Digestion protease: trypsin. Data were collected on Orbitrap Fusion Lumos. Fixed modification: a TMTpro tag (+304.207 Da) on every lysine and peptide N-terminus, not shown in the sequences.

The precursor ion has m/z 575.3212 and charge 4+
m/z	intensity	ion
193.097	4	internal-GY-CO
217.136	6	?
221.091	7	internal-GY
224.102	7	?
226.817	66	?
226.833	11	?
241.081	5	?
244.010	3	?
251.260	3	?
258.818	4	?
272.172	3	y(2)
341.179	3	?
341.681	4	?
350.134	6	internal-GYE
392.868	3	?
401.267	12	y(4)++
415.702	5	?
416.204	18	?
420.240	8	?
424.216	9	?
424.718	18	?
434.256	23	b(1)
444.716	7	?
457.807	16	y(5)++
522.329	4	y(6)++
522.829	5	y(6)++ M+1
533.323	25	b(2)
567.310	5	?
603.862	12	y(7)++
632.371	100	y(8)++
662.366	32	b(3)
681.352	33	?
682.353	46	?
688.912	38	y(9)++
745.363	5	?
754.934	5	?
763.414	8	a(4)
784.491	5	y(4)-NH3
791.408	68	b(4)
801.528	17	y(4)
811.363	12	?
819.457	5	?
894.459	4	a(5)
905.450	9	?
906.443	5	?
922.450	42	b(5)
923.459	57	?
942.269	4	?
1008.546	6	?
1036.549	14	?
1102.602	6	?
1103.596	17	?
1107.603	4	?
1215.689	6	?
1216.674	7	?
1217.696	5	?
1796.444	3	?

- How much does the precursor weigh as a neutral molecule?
  2297.256 Da, from (m/z − 1.00728) × 4.

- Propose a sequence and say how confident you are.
  EVEEMIGYEIPKPR
Match confidence: 99%

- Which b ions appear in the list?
  b1, b2, b3, b4 and b5.

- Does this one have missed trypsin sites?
  There are none.